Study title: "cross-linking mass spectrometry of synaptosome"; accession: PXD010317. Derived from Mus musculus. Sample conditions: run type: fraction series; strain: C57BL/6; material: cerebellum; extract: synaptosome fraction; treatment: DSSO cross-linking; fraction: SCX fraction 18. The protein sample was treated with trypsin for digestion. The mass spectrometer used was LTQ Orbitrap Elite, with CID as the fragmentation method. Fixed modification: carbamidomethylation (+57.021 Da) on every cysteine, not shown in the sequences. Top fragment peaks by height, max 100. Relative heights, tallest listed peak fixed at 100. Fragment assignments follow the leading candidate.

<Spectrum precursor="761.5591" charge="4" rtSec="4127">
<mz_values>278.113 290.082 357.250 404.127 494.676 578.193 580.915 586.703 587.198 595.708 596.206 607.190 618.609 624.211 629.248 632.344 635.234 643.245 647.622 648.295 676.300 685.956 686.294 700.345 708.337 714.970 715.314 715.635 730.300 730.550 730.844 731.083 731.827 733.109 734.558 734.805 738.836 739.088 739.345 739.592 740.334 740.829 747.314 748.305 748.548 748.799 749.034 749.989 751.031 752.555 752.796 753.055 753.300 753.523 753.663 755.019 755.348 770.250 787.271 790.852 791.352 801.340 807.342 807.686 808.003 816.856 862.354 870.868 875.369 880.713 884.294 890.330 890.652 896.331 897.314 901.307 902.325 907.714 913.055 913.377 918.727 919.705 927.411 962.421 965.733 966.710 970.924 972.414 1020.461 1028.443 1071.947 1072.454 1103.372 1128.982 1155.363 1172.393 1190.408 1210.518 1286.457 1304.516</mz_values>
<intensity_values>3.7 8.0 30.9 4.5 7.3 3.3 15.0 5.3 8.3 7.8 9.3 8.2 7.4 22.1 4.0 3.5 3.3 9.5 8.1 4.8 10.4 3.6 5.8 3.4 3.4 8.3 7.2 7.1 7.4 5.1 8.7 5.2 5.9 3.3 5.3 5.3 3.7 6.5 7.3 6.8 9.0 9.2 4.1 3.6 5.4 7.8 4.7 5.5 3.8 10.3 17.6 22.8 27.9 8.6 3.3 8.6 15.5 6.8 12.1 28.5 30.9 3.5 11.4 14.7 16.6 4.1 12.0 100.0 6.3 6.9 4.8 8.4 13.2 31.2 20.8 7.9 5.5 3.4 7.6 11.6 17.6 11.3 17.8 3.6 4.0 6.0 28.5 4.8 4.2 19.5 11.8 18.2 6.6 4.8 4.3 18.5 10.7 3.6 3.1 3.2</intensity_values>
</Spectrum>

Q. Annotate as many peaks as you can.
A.
mz,ion
870.868,y14++
896.331,b22+++
357.250,y3+
791.352,y13++ isotope
790.852,y13++
970.924,y16++
624.211,b5+
1028.443,y17++
1172.393,b10-H2O+
1072.454,y18++ isotope
927.411,y15++
918.727,y23+++
580.915,y14+++
787.271,b6+
862.354,y14-NH3++
1071.947,y18++
807.342,y20+++
1190.408,b10+
676.300,y11++
740.829,y12++ isotope
740.334,y12++
714.970,y18+++
607.190,b5-NH3+
647.622,y16+++
290.082,b2+
901.307,b7+
618.609,y15+++
880.713,y22+++
770.250,b6-NH3+
1103.372,b9+
731.827,y12-NH3++
686.294,y17+++ isotope
884.294,b7-NH3+
1128.982,y19++
404.127,b3+
278.113,internal-YN
685.956,y17+++
962.421,y16-NH3++
1210.518,y20++
1286.457,b21++

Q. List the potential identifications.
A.
1. CENGYYNSDSICTQCECHGHVDPIK (very strong, 99%)

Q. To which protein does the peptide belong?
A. Multiple epidermal growth factor-like domains protein 9 (Megf9, Q8BH27), residues 384 to 408.

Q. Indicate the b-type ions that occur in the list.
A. b2, b3, b5, b6, b7, b9, b10, b21 and b22.